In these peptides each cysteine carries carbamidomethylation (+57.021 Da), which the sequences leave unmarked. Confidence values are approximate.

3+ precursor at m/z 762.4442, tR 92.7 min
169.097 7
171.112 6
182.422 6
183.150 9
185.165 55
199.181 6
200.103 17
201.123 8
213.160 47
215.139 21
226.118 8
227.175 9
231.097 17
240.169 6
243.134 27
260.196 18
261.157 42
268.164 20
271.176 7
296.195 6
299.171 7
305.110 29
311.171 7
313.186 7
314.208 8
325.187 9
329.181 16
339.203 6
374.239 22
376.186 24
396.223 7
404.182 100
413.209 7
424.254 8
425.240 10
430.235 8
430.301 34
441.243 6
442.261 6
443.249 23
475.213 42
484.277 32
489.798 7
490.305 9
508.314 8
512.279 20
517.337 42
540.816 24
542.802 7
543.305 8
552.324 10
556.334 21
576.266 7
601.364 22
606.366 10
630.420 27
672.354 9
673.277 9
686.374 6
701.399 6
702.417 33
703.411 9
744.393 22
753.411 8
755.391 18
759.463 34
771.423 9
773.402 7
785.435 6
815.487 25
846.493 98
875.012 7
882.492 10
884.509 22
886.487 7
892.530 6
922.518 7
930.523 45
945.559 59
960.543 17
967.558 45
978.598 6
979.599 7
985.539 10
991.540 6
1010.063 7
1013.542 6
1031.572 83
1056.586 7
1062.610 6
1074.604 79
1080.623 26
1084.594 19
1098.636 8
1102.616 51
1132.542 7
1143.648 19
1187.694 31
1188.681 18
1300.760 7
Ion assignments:
260.196  y(2)
430.301  y(4)
517.337  y(5)
630.420  y(6)
759.463  y(7)
846.493  y(8)
945.559  y(9)
1074.604  y(10)
1187.694  y(11)
1300.760  y(12)
213.160  b(2)
314.208  b(3)
443.249  b(4)
556.334  b(5)
771.423  b(7)
884.509  b(8)
1098.636  b(10)
1056.586  y(10)-H2O
296.195  b(3)-H2O
425.240  b(4)-H2O
753.411  b(7)-H2O
1080.623  b(10)-H2O
185.165  a(2)
311.171  int(ISQ-H2O)
329.181  int(ISQ)
Interpretation: LVTEISQLTLIEVSELSGLLK
Match confidence: 0.99
Not ruled out: none
Molecular formula: C103H181N23O34
Calculated mass: 2284.3141 Da
Precursor error: -1.5 ppm
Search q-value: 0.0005
From protein: 39S ribosomal protein L12, mitochondrial (PSYICH_LOCUS10744, A0A9P0GI14)
Location: 58-78
Taxon: Psylliodes chrysocephalus
Observed mass: 2284.311 Da
Residues whose order the peaks leave open: L1-V2, S6-Q7, G18-L19, L20-K21

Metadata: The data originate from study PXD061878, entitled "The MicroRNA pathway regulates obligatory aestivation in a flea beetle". Taxon: Psylliodes chrysocephalus. Recorded for this sample: material: whole body, adult females (pool of 4). Digested with trypsin. Peptides were fragmented with HCD and the spectra were recorded on Q Exactive.